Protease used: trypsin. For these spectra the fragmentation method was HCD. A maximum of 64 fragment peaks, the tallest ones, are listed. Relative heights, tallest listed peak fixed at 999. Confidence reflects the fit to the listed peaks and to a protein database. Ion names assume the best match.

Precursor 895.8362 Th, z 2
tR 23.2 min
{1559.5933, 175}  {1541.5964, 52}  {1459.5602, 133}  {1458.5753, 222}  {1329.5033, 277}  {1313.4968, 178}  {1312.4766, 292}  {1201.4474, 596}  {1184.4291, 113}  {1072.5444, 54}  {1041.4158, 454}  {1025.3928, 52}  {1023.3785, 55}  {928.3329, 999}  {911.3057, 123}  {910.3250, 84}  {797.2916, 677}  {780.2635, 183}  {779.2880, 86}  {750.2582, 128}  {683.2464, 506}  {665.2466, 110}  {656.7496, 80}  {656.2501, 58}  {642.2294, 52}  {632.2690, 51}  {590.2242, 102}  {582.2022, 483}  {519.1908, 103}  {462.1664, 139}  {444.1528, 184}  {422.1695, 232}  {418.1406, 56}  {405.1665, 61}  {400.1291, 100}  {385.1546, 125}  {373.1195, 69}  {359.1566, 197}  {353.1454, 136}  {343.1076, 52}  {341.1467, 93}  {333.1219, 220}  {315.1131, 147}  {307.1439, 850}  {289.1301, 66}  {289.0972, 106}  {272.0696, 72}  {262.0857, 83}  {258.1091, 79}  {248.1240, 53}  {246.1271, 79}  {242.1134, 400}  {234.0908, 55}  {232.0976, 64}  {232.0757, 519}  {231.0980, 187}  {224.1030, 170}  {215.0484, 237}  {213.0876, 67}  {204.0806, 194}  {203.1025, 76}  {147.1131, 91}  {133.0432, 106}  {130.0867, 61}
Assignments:
y1-NH3: 130.0867
imm(C(cam)): 133.0432
y1: 147.1131
int TE-CO: 203.1025
a2: 204.0806
int TE-H2O: 213.0876
int TE: 231.0980
b2: 232.0757
int C[+57.0215]T-CO: 234.0908
int EQ: 258.1091
int C[+57.0215]T: 262.0857
int QC[+57.0215]: 289.0972
y2: 307.1439
b3-H2O: 315.1131
b3: 333.1219
int TEQ-H2O: 341.1467
int TEQ: 359.1566
int EQC[+57.0215]-H2O: 400.1291
int EQC[+57.0215]: 418.1406
y3: 422.1695
b4-H2O: 444.1528
b4: 462.1664
int C[+57.0215]TEQ: 519.1908
y4: 582.2022
b5: 590.2242
y10-H2O++: 656.2501
y10-NH3++: 656.7496
y5: 683.2464
b6: 750.2582
y6-H2O: 779.2880
y6-NH3: 780.2635
y6: 797.2916
y7-H2O: 910.3250
y7-NH3: 911.3057
y7: 928.3329
y8: 1041.4158
y9-NH3: 1184.4291
y9: 1201.4474
y10-NH3: 1312.4766
y10: 1329.5033
y12-H2O: 1541.5964
y12: 1559.5933
Hits:
1. AC[+57.0215]TEQC[+57.0215]IMNTC[+57.0215]DC[+57.0215]K (prob. 99%)
Modifications: carbamidomethylation on C2, carbamidomethylation on C6, carbamidomethylation on C11 and carbamidomethylation on C13 | Theoretical neutral mass: 1789.6562 Da | Mass error: +0.9 ppm | Matched intensity: 79% | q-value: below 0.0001 | Precursor neutral mass: 1789.658 Da